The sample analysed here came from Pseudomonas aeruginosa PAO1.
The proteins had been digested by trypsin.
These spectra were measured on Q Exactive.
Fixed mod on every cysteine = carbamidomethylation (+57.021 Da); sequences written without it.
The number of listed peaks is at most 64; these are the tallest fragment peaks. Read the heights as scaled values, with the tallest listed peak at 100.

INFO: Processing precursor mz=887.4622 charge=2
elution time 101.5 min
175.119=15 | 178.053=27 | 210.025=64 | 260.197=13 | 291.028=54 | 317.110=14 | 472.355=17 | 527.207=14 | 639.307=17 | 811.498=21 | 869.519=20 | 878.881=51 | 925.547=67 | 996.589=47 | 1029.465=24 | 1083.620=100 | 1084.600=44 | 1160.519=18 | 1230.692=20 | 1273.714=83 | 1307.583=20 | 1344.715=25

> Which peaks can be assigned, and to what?
y2 +IK = 260.197; y4 +VL = 472.355; y8 = 811.498; y10 +GG = 925.547; y11 +A = 996.589; y12 +S = 1083.620; y13 +F = 1230.692; y14 +N = 1344.715; b4 = 317.110; b6-17 = 527.207

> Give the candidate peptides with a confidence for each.
- GGDSLNFSAGGPGNAVLIK - 99%

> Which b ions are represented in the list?
b4.

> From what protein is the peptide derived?
Putative 3-methyladenine DNA glycosylase (PA4010, Q9HX17), residues 91 to 109.